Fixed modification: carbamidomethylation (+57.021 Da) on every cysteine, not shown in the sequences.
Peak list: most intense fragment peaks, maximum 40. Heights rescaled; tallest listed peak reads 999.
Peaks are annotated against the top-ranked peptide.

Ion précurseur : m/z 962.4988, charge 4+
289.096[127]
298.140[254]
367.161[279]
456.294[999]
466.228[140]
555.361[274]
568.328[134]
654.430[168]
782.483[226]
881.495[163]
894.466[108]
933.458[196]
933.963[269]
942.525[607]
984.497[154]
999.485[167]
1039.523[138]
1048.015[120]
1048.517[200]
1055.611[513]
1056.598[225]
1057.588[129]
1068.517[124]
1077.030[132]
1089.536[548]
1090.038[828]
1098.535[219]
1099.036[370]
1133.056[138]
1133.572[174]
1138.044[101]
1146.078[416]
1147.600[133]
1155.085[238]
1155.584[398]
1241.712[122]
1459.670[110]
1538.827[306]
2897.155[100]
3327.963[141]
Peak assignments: CQ internal 289.096, PEA internal 298.140, y4 456.294, y5 555.361, b5 568.328, y6 654.430, y7 782.483, b8 881.495, b17++ 933.458, b17++ M+1 933.963, y8 942.525, b19-NH3++ 1039.523, b19++ 1048.015, b19++ M+1 1048.517, y9 1055.611, b20-H2O++ 1089.536, b20-NH3++ 1090.038, b20++ 1098.535, b20++ M+1 1099.036, b21-H2O++ 1146.078, b21++ 1155.085, b21++ M+1 1155.584, y11 1241.712, y14 1538.827
Peptide matches:
  IGFIHVDVAANDVHTFETQTIPEASVICQVVPIAR [90%]
Modified residues: only the fixed ones | Calculated mass: 3845.9774 Da | Precursor error: -2.9 ppm | Matched intensity: 77% | Neutral mass: 3845.966 Da

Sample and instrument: Digest: trypsin. Ions fragmented via HCD.